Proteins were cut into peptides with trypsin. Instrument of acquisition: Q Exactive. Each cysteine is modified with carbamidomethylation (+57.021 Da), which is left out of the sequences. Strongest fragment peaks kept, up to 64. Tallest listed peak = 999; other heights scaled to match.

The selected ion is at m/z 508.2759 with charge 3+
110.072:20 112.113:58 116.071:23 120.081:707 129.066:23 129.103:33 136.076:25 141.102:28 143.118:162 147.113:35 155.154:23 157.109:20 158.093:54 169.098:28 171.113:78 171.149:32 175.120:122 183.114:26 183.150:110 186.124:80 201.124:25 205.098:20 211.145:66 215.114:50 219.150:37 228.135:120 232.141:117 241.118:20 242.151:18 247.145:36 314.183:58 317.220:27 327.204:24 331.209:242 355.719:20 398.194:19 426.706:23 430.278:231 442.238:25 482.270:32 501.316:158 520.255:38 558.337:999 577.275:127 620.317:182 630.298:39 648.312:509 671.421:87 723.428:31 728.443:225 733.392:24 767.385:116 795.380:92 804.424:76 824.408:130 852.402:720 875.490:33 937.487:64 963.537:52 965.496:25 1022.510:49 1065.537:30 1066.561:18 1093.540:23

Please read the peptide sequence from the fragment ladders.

Charge 3+ and m/z 508.2759 put the neutral mass of the precursor at 1521.806 Da.

In the y series, reading runs from the C-terminus and begins at water plus a proton (19.018):
y1 175.120: +156.102 = R
y2 232.141: +57.021 = G
y3 331.209: +99.068 = V
y4 430.278: +99.069 = V
y5 501.316: +71.038 = A
y6 558.337: +57.021 = G
y7 671.421: +113.084 = L/I
y8 728.443: +57.022 = G
The gap from the last y ion to the whole peptide (MH+) is 794.37, which corresponds to unidentified residues

Beginning at a proton (1.007), read the b ions from the N-terminus:
b? 520.255: +519.248 = unidentified residues
b? 577.275: +57.020 = G
b? 648.312: +71.037 = A
b? 795.380: +147.068 = F
b? 852.402: +57.022 = G
b? 1022.510: +170.108 = tentatively A + V, or G + L/I, order unknown
b? 1093.540: +71.030 = A

What the steps support is [519.248]GAFGLGAVVGR; they leave the rest open. Leu and Ile weigh the same, so both are written L.

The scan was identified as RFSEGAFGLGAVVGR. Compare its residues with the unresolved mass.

519.248 = RFSE (calculated 519.244)
The peptide's calculated mass is 1521.805 Da.

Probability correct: 0.99
Assigned peaks: y1+ +R (175.120); y2+ +G (232.141); y3+ +V (331.209); y4+ +V (430.278); y5+ +A (501.316); y6+ +G (558.337); y7+ +L (671.421); y8+ +G (728.443); b4+ (520.255); b5+ +G (577.275); b6+ +A (648.312); b7+ +F (795.380); b7++ (398.194); b8+ +G (852.402); b8++ (426.706); b10+ +LG (1022.510); b11+ +A (1093.540); y1-H2O+ (157.109); y1-NH3+ (158.093); y2-NH3+ (215.114); y3-NH3+ (314.183); b6-H2O+ (630.298); a6+ (620.317); a7+ (767.385); a8+ (824.408); GA internal (129.066); GL-CO internal (143.118); GL internal (171.113); FG internal (205.098); GLG internal (228.135); LGA internal (242.151); GAVV internal (327.204); Imm-F (120.081)